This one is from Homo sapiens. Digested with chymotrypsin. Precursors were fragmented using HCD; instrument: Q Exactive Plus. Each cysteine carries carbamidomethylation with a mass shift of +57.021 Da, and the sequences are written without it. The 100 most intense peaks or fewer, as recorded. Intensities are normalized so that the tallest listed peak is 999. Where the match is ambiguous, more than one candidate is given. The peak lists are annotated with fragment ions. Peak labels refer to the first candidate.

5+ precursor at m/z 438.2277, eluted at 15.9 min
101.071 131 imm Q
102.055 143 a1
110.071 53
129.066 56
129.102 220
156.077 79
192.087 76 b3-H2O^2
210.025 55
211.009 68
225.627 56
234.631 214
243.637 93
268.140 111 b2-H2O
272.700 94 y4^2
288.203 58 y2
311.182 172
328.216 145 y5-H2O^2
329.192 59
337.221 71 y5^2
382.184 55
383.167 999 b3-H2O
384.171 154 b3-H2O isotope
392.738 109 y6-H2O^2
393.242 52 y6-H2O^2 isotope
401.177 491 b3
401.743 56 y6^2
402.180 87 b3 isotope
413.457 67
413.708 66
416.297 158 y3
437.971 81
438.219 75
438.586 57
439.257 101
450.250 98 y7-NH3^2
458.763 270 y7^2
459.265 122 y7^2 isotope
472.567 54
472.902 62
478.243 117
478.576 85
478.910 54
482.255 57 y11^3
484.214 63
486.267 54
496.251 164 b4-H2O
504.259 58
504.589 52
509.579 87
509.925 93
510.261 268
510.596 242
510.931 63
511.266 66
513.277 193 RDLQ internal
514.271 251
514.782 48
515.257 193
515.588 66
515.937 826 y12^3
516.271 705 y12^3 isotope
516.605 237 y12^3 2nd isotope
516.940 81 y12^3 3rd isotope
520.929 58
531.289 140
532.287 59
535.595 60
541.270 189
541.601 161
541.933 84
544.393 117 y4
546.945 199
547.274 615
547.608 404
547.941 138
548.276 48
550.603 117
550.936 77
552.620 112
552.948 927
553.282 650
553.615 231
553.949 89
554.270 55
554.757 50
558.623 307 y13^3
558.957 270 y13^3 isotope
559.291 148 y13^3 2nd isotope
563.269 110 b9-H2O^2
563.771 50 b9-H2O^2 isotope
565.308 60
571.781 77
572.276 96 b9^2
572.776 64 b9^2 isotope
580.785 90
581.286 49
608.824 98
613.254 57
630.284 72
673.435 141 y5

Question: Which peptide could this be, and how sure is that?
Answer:
  ERDLQTRDEQNEEKKRL	0.99

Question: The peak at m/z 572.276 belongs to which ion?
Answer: The ion at m/z 572.276 is b9^2, corresponding to the first 9 residues (ERDLQTRDE), charge 2+.

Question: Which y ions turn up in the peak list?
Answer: y2, y3, y4, y5, y6, y7, y11, y12 and y13.

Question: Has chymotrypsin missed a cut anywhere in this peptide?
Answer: The chain stayed uncut after L4, which makes 1.

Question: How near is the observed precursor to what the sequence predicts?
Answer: The deviation from the calculated m/z of 438.2281 is -0.8 ppm.